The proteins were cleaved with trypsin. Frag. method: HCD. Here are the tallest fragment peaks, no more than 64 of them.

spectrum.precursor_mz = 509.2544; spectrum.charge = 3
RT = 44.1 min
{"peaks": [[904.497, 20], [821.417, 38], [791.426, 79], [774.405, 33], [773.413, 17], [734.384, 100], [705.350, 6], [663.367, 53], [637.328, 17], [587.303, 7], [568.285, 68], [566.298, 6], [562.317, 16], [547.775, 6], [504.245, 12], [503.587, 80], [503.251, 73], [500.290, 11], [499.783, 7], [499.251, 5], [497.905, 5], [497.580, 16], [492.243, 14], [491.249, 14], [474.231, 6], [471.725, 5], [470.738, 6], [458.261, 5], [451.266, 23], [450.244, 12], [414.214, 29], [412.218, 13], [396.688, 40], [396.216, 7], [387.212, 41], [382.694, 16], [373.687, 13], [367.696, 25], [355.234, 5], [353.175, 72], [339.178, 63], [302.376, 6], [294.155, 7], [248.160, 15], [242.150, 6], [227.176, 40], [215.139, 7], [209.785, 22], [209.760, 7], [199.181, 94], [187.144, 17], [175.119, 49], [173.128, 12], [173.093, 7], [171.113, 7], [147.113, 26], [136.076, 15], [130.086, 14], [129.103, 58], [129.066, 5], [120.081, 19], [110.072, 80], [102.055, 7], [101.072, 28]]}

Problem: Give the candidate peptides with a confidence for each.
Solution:
1. RAGEPGHSPADYLR, probability 0.99

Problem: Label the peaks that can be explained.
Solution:
175.119,y1
451.266,y3
566.298,y4
637.328,y5
734.384,y6
367.696,y6²⁺
821.417,y7
414.214,b4
568.285,b6
705.350,b7
353.175,b7²⁺
396.688,b8²⁺
470.738,y8-H2O²⁺
499.251,y9-H2O²⁺
547.775,y10-H2O²⁺
471.725,b10-H2O²⁺
503.251,prec-H2O³⁺
503.587,prec-NH3³⁺
101.072,int. AG-CO
129.066,int. AG
102.055,imm. E
110.072,imm. H
136.076,imm. Y

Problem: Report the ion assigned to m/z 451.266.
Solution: m/z: 451.266 | Ion: y3 | Description: the last 3 residues (YLR), charge 1+

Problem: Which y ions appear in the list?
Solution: y1, y3, y4, y5, y6 and y7.

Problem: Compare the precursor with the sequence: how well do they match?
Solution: Calculation gives m/z 509.2551, hence an error of -1.3 ppm.

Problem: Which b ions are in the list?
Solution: b4, b6, b7 and b8.